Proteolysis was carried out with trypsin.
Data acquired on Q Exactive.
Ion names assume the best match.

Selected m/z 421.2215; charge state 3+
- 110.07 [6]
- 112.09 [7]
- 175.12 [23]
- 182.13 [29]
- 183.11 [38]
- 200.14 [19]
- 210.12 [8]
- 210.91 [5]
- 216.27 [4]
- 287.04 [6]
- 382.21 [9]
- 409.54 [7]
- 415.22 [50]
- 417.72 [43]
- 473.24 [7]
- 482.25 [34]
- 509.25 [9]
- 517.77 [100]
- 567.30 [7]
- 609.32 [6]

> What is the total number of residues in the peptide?
The peptide is 11 residues long.

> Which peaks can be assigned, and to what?
- H immonium, 110.07
- R-NH3 immonium, 112.09
- y1, 175.12
- a2, 200.14
- b2-H2O, 210.12
- y6 2+, 382.21
- prec-H2O 3+, 415.22
- y7 2+, 417.72
- y8-H2O 2+, 473.24
- y8 2+, 482.25
- y9-NH3 2+, 509.25
- y9 2+, 517.77
- y10 2+, 567.30
- y5-NH3, 609.32

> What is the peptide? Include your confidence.
QVAEAHASHRR [almost certain, 99%]

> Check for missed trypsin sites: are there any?
The enzyme failed to cut after R10, giving a count of 1.

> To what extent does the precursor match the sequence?
The calculated m/z is 421.2218, so the error is -0.7 ppm.

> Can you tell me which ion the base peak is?
m/z 517.77 is identified as y9 2+, representing the last 9 residues (AEAHASHRR), charge 2+.